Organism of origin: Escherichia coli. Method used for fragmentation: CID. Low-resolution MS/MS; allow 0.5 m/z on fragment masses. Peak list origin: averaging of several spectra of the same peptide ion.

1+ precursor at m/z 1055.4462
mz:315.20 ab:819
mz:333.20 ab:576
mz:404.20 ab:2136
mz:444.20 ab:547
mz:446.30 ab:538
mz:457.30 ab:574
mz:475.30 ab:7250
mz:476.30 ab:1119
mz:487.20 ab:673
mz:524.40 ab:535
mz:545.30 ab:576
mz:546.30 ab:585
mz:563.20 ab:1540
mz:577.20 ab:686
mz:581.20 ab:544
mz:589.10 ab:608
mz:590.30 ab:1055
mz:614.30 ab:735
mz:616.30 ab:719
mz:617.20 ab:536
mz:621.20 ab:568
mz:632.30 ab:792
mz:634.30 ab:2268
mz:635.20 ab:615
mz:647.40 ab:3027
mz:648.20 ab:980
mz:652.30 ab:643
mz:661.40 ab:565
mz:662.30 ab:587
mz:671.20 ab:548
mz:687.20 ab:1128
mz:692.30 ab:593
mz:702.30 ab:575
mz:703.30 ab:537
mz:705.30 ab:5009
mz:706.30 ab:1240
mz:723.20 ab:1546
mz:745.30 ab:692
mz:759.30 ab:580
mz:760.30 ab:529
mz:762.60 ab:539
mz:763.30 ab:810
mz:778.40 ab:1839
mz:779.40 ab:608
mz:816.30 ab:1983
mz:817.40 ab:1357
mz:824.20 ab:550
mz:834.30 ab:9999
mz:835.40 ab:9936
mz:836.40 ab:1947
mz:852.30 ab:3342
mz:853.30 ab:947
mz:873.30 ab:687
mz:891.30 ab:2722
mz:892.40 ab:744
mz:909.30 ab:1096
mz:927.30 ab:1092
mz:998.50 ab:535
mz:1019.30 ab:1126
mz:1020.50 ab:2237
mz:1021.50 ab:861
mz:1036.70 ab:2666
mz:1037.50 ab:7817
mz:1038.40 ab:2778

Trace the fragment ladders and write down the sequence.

A precursor at m/z 1055.4462 with charge 1+ means a neutral mass of 1054.439 Da.

Take water plus a proton (19.018) as the start and read the y series from the C-terminus:
y 404.20: +385.18 = a gap of unknown composition
y 475.30: +71.10 = A
y 590.30: +115.00 = D
y 647.40: +57.10 = G
y 778.40: +131.00 = M
From the end of the y ladder to the whole peptide (MH+): 277.05 = a gap that may be N + Y (this step gives no order)

For the b series, read from the N-terminus and start from a proton (1.007):
b 723.20: +722.19 = a gap of unknown composition
b 852.30: +129.10 = E
b 909.30: +57.00 = G
What remains between the final b ion and the whole peptide (MH+, less water)? 128.14 = K/Q

Between the cleavages of b 723.20 and y 404.20, by the precursor mass: 70.95 = A

Putting the steps together: {277.05}MGDAAEG(K/Q). This is not a full sequence.

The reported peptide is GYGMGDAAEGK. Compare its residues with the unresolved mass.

277.05: GYG, 277.106 by calculation
Total: 1054.439 Da calculated, 1054.439 Da from the precursor.

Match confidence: confident, 99%
Interpreted peaks:
  404.20 y4
  475.30 y5
  590.30 y6
  647.40 y7
  778.40 y8
  723.20 b8
  852.30 b9
  909.30 b10
  315.20 y3-H2O
  563.20 b6-H2O
  634.30 b7-H2O
  705.30 b8-H2O
  834.30 b9-H2O
  891.30 b10-H2O
  1037.50 parent-H2O
  476.30 y5 iso1
  635.20 b7-H2O iso1
  706.30 b8-H2O iso1
  779.40 y8 iso1
  853.30 b9 iso1
  892.40 b10-H2O iso1